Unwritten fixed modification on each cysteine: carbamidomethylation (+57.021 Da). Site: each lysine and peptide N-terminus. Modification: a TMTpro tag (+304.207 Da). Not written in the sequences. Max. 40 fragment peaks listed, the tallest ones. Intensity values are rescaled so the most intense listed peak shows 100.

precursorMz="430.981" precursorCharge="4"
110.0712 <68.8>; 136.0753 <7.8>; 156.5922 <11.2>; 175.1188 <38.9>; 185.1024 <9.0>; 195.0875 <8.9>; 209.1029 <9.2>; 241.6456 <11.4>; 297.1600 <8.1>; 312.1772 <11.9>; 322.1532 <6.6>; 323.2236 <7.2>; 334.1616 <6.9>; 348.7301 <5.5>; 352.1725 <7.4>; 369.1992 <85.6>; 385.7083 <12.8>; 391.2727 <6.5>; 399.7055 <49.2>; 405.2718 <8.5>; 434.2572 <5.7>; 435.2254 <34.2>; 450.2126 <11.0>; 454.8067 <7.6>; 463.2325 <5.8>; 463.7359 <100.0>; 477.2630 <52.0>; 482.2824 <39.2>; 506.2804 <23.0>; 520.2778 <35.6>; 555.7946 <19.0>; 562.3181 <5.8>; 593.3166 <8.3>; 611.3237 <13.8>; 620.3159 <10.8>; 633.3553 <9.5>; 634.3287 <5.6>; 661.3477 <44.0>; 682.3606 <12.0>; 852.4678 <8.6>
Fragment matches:
y1 175.1188
y2 312.1772
y2²⁺ 156.5922
y3 369.1992
y3²⁺ 185.1024
y4 482.2824
y4²⁺ 241.6456
y5 611.3237
y6 682.3606
y8 852.4678
b2 477.2630
b4 661.3477
b5²⁺ 399.7055
b6²⁺ 435.2254
b7²⁺ 463.7359
b8²⁺ 520.2778
b9²⁺ 555.7946
b10²⁺ 620.3159
y3-NH3 352.1725
y5-H2O 593.3166
y5-H2O²⁺ 297.1600
a3 562.3181
a4 633.3553
int. GH 195.0875
int. AH 209.1029
int. P[Oxidation]AH 322.1532
imm. H 110.0712
Proposed sequence: GDP[Oxidation]AHAGLAELGHR
Assignment confidence: 75%
Observed mass: 1719.895 Da

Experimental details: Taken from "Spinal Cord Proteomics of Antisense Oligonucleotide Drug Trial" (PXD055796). The sample was taken from Homo sapiens. Conditions of this sample: run type: fraction series; material: spinal cord tissue; extract: high-pH reversed-phase peptide fraction; fraction: 54. Protease: trypsin. Instrument: Orbitrap Astral, HCD.